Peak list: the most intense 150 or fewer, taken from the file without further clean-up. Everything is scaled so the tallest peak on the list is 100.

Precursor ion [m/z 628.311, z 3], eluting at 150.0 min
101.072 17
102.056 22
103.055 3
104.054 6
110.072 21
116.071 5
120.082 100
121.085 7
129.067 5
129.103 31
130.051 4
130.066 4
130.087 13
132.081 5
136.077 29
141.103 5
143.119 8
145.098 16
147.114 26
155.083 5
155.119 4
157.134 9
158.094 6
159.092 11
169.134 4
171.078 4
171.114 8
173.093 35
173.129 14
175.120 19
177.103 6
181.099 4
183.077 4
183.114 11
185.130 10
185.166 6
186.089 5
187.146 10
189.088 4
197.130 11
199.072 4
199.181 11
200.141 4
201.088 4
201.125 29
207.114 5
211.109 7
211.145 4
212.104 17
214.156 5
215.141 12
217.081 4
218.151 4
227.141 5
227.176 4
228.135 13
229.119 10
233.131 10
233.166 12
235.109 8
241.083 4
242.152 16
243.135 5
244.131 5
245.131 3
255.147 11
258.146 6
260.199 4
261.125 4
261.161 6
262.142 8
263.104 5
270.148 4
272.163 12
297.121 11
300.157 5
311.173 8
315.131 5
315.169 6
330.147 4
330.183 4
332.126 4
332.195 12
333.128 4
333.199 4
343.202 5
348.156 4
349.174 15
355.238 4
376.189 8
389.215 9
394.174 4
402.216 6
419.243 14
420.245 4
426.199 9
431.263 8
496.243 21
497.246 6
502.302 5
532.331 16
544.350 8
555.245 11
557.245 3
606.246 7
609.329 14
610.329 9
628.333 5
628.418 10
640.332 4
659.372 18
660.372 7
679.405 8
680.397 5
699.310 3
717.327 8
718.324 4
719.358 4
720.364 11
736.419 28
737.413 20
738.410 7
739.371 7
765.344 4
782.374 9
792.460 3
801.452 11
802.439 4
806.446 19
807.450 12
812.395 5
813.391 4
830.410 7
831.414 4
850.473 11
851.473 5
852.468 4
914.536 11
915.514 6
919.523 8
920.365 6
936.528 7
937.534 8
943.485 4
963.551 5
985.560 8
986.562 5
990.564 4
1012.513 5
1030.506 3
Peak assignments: 147.114 -> y1 +K, 262.142 -> y2 +D, 349.174 -> y3 +S, 496.243 -> y4 +F, 609.329 -> y5 +I, 850.473 -> y7 +LQ, 963.551 -> y8 +L, 201.088 -> b2 +EA, 315.131 -> b3 +N, 920.365 -> b8, 129.103 -> y1-H2O, 130.087 -> y1-NH3, 244.131 -> y2-H2O, 720.364 -> y6-NH3, 183.077 -> b2-H2O, 297.121 -> b3-H2O, 394.174 -> b4-H2O, 557.245 -> b5-H2O, 102.056 -> a1, 173.093 -> a2, 330.147 -> int PYS-H2O, 348.156 -> int PYS, 355.238 -> int LLQ, 606.246 -> int PYSEE, 101.072 -> imm Q, 120.082 -> imm F, 136.077 -> imm Y, 121.085 -> imm F iso1, 497.246 -> y4 iso1, 610.329 -> y5 iso1, 851.473 -> y7 iso1
ID: EANPYSEELLQIFSDK
ID confidence: 99%
Elemental formula: C84H127N19O30
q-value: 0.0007
Taxon: Candida albicans
Neutral mass: 1881.911 Da
Another precursor seems to contribute: LNPNVDELALFDIVNAK (3+, m/z 629.01): 218.151 -> y2, 228.135 -> b2, 332.195 -> y3, 431.263 -> y4, 544.350 -> y5, 659.372 -> y6, 782.374 -> b7, 806.446 -> y7, 990.564 -> y9

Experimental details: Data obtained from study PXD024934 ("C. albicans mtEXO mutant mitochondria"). The analysed material came from Candida albicans. Sample details: material: isolated mitochondria; extract: FASP trypsin digest. The protein sample was treated with trypsin for digestion. Acquired on LTQ Orbitrap Elite with HCD.